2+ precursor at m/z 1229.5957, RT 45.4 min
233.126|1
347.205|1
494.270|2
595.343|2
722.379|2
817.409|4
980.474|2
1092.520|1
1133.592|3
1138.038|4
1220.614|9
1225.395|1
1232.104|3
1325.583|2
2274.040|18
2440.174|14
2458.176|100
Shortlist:
* LAPYLDGSYEESPSNLLDFATR | 90%
Modified residues: none | Error: +2.8 ppm | Share of listed intensity explained: 84% | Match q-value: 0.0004 | Protein match: Glucans biosynthesis glucosyltransferase H (opgH, B8GX72) | Observed mass: 2457.177 Da | Termini: one end was not made by the enzyme | Order not fixed by the main ion series: L1-A2, P3-S8, P13-L16, L17-D18, A20-R22
Marked peaks: 347.205: y3; 494.270: y4; 722.379: y6; 817.409: b8; 980.474: b9; 1133.592: y10; 1220.614: y11; 1325.583: b12; 2274.040: y20; 2458.176: prec

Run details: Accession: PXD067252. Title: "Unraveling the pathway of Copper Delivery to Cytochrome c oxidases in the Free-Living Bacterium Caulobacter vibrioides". Taxon: Caulobacter vibrioides NA1000. Sample details: strain: NA1000; material: whole cells. Protease used: trypsin. What were the spectra measured on? timsTOF Pro.